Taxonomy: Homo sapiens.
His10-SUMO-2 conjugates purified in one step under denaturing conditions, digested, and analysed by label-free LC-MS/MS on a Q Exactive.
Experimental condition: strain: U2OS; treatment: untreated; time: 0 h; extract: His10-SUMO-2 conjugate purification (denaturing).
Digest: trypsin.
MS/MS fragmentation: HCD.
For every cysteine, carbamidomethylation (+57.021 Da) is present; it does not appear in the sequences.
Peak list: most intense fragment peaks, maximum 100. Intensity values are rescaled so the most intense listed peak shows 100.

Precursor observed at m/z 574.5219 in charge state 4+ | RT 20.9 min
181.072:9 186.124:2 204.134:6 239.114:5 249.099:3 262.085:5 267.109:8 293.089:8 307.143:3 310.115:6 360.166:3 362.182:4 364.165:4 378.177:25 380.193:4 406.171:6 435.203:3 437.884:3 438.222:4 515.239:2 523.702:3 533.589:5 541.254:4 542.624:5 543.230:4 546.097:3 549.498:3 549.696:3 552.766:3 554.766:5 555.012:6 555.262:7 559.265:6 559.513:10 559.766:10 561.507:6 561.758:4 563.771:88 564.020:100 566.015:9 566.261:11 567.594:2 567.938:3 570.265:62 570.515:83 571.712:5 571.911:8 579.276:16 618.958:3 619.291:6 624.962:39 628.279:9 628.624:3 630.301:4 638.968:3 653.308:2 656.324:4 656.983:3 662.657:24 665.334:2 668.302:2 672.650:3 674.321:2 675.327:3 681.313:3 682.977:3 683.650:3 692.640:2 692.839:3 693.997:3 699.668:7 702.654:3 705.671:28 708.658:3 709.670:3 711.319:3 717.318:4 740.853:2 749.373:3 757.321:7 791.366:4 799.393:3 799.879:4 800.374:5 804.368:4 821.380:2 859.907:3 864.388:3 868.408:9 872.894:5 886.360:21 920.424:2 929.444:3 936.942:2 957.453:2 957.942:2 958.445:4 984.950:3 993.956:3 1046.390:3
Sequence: (carb)-HEIHHTGERRYQCLACGK
Match confidence: near certain, 99%
Observed mass: 2294.058 Da
Order taken from the database: T6-E8, R9-L14, G17-K18
Matched peaks: b1 = 181.07 | y2-H2O = 186.12 | y2 = 204.13 | b2 = 310.12 | EIH-H2O internal = 362.18 | y3 = 364.17 | EIH internal = 380.19 | y4 = 435.20 | y10³⁺ = 437.88 | y10³⁺+i = 438.22 | y13³⁺ = 533.59 | b9-H2O²⁺ = 561.76 | prec-NH3⁴⁺ = 570.27 | prec-NH3⁴⁺+i = 570.52 | y14³⁺ = 579.28 | y15³⁺ = 624.96 | y10²⁺ = 656.32 | y16³⁺ = 662.66 | y17³⁺ = 705.67 | y13-NH3²⁺ = 791.37 | y13²⁺ = 799.88 | y13²⁺+i = 800.37 | y14²⁺ = 868.41 | y15²⁺ = 936.94 | b15-H2O²⁺ = 957.45 | b15-NH3²⁺ = 957.94 | b15-NH3²⁺+i = 958.45